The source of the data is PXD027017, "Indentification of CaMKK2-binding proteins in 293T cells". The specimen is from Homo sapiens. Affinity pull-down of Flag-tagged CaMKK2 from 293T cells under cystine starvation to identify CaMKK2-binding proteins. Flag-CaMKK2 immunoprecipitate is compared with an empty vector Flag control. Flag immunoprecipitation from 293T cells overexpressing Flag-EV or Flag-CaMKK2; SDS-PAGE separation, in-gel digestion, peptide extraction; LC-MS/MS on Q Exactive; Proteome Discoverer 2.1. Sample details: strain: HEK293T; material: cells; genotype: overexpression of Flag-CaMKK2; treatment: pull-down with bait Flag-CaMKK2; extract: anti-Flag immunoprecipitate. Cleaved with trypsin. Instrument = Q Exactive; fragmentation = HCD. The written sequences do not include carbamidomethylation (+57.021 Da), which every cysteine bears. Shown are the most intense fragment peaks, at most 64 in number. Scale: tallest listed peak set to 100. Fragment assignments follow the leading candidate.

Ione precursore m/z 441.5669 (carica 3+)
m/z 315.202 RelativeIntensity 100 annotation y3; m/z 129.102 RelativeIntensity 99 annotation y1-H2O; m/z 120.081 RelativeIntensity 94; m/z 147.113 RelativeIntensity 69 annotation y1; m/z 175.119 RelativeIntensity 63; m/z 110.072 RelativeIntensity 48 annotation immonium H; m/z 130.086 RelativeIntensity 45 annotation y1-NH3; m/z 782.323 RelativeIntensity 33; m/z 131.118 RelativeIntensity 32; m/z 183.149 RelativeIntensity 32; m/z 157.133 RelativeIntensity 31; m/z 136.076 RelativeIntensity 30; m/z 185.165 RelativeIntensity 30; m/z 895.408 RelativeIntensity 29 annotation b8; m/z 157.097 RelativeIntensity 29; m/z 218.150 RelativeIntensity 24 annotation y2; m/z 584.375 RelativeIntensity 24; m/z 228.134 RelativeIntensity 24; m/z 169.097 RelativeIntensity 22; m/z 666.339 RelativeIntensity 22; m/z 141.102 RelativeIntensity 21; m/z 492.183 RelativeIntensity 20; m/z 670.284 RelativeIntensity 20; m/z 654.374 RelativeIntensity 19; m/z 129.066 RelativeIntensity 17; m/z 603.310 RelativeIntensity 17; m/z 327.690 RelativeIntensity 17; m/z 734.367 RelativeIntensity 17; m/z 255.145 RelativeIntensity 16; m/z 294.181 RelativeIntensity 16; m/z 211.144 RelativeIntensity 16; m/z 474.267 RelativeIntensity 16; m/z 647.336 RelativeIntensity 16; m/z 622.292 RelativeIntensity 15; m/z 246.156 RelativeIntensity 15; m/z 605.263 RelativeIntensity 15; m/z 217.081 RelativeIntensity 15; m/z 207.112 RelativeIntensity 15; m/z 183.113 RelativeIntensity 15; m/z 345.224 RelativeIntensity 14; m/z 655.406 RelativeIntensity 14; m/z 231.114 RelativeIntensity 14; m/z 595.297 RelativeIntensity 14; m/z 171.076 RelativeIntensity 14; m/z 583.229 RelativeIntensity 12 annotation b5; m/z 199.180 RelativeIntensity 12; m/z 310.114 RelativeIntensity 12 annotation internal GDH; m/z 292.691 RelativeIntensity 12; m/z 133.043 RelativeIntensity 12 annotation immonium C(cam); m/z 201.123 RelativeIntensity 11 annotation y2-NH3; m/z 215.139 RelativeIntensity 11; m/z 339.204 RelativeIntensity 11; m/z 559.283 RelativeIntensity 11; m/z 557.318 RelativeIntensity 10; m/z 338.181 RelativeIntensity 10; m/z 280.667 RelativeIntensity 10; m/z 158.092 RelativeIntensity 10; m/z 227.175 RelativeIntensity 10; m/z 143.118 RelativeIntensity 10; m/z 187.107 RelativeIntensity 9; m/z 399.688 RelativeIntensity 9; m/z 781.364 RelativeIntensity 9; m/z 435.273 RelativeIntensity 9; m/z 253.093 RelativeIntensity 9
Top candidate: LCGDHLQAIPAK (90%)
Calculated mass: 1321.6813 Da; Precursor error: -1.8 ppm; Intensity explained: 31%; Taxon: Homo sapiens; Precursor neutral mass: 1321.679 Da